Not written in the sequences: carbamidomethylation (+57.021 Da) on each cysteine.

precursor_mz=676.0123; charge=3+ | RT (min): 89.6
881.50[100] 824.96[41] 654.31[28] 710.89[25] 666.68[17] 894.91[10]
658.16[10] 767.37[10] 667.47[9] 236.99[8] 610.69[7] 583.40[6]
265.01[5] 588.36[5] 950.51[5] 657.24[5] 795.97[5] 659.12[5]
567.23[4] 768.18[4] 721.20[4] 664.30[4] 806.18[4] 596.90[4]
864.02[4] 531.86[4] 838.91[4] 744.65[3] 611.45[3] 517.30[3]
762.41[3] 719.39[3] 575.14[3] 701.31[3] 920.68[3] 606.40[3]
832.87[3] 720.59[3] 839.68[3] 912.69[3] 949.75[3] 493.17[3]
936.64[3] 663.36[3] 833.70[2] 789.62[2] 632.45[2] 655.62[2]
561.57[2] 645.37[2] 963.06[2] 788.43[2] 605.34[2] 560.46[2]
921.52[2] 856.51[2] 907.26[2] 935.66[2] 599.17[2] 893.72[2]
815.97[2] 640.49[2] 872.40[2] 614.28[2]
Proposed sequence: TYIDLLSSASSQNVGHAPR(+10) (99%)
Chemical formula: C80[13C]6H138N22[15N]4O30 | Monoisotopic mass: 2025.0155 Da | Precursor mass error: -0.2 ppm | Explained intensity: 52% | Source protein: (S)-3-amino-2-methylpropionate transaminase (NWMN_2501, A0A0H3KF96) | Location: 55-73 | Observed mass: 2025.015 Da | Stretches of unproven order: S7-A9, S10-R19
Assignments:
493.17  b4
531.86  y10 2+
606.40  b5
654.31  y13 2+
710.89  y14 2+
719.39  b6
767.37  y15 2+
788.43  b7-H2O
824.96  y16 2+
881.50  y17 2+
963.06  y18 2+

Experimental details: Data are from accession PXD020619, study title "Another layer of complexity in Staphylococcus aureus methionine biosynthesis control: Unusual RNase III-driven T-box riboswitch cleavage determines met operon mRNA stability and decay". Sample: Staphylococcus aureus subsp. aureus str. Newman. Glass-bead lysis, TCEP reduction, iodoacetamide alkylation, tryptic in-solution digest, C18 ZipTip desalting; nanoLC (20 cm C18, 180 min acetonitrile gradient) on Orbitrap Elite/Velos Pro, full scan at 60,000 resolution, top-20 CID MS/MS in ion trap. Cleavage enzyme: trypsin. Ions fragmented via CID. Low-resolution MS/MS; allow 0.5 m/z on fragment masses.